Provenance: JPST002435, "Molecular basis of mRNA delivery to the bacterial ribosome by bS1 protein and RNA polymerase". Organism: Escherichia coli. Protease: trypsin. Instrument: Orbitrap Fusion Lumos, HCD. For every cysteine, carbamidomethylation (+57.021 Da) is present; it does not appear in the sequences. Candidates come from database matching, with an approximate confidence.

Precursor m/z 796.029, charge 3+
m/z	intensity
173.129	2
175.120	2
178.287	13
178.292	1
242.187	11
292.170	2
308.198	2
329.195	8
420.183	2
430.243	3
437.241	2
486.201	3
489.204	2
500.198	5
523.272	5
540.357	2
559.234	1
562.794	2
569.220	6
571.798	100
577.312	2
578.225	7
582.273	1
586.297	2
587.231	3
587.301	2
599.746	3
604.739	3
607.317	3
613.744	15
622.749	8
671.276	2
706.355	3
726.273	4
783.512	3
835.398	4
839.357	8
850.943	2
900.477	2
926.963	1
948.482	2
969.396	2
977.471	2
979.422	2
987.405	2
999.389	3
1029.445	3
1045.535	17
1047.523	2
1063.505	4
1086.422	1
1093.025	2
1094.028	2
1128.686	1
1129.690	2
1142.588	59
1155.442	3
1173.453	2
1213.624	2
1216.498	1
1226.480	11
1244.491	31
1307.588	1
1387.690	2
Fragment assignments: 175.120 = y(1), 329.195 = y(3), 430.243 = y(4), 577.312 = y(5), 706.355 = y(6), 835.398 = y(7), 948.482 = y(8), 1045.535 = y(9), 523.272 = y(9) 2+, 1142.588 = y(10), 571.798 = y(10) 2+, 1213.624 = y(11), 607.317 = y(11) 2+, 1387.690 = y(13), 726.273 = b(6), 839.357 = b(7), 420.183 = b(7) 2+, 999.389 = b(8), 500.198 = b(8) 2+, 1086.422 = b(9), 1173.453 = b(10), 587.231 = b(10) 2+, 1244.491 = b(11), 622.749 = b(11) 2+, 671.276 = b(12) 2+, 1029.445 = b(18) 2+, 562.794 = y(10)-H2O 2+, 1155.442 = b(10)-H2O, 578.225 = b(10)-H2O 2+, 1226.480 = b(11)-H2O, 613.744 = b(11)-H2O 2+, 1216.498 = a(11), 308.198 = int PPL, 437.241 = int PPLE
Peptide call: CPHAMEICSSAPPLEEFTPGR 0.99
Mods: only the fixed ones
Molecular formula: C101H156N28O33S3
Theoretical neutral mass: 2385.0552 Da
Intensity explained: 80%
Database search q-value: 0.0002
Species: Escherichia coli
Residues the ladder does not order: C1-E6, P19-G20